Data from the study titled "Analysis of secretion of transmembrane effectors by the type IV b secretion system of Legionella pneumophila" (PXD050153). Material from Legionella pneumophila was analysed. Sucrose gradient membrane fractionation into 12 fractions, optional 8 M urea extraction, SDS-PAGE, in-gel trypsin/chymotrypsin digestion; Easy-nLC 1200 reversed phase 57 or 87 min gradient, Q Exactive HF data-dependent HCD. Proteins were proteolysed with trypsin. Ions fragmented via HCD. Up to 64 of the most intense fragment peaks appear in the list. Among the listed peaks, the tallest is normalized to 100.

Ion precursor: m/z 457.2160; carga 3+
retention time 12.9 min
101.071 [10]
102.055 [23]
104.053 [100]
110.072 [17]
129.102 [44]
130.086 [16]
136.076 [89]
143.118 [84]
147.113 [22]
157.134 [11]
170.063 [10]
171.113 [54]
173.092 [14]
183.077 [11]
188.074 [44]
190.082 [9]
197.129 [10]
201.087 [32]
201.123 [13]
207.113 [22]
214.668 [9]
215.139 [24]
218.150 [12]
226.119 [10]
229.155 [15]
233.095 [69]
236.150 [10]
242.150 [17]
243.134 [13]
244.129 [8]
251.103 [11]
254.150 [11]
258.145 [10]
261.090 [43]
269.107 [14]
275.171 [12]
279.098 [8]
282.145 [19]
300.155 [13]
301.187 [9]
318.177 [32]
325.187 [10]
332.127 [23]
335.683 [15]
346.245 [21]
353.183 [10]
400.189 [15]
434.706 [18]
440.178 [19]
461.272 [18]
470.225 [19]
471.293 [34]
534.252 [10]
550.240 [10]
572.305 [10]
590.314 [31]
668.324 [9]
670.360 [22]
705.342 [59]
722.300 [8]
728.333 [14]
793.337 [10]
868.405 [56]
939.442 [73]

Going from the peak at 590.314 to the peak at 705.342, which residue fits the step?
That is a gap of 115.028, so it matches aspartate (D) (residue mass 115.027).

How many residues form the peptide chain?
12 amino acid residues.

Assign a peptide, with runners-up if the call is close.
MEAVAYDEDKAK 99%

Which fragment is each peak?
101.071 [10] [unknown]
102.055 [23] [immonium E]
104.053 [100] [immonium M]
110.072 [17] [unknown]
129.102 [44] [y1-H2O]
130.086 [16] [y1-NH3]
136.076 [89] [immonium Y]
143.118 [84] [internal AV-CO]
147.113 [22] [y1]
157.134 [11] [unknown]
170.063 [10] [unknown]
171.113 [54] [internal AV]
173.092 [14] [internal EA-CO]
183.077 [11] [internal EA-H2O]
188.074 [44] [unknown]
190.082 [9] [unknown]
197.129 [10] [unknown]
201.087 [32] [internal EA]
201.123 [13] [y2-NH3]
207.113 [22] [unknown]
214.668 [9] [unknown]
215.139 [24] [unknown]
218.150 [12] [y2]
226.119 [10] [unknown]
229.155 [15] [unknown]
233.095 [69] [a2]
236.150 [10] [unknown]
242.150 [17] [internal AVA]
243.134 [13] [unknown]
244.129 [8] [internal DK]
251.103 [11] [internal YD-CO]
254.150 [11] [unknown]
258.145 [10] [unknown]
261.090 [43] [b2]
269.107 [14] [unknown]
275.171 [12] [unknown]
279.098 [8] [internal YD]
282.145 [19] [internal EAV-H2O]
300.155 [13] [internal EAV]
301.187 [9] [unknown]
318.177 [32] [unknown]
325.187 [10] [unknown]
332.127 [23] [b3]
335.683 [15] [unknown]
346.245 [21] [y3]
353.183 [10] [unknown]
400.189 [15] [unknown]
434.706 [18] [y7^2+]
440.178 [19] [unknown]
461.272 [18] [y4]
470.225 [19] [y8^2+]
471.293 [34] [unknown]
534.252 [10] [unknown]
550.240 [10] [unknown]
572.305 [10] [y5-H2O]
590.314 [31] [y5]
668.324 [9] [unknown]
670.360 [22] [unknown]
705.342 [59] [y6]
722.300 [8] [unknown]
728.333 [14] [unknown]
793.337 [10] [unknown]
868.405 [56] [y7]
939.442 [73] [y8]

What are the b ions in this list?
b2 and b3.

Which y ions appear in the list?
y1, y2, y3, y4, y5, y6, y7 and y8.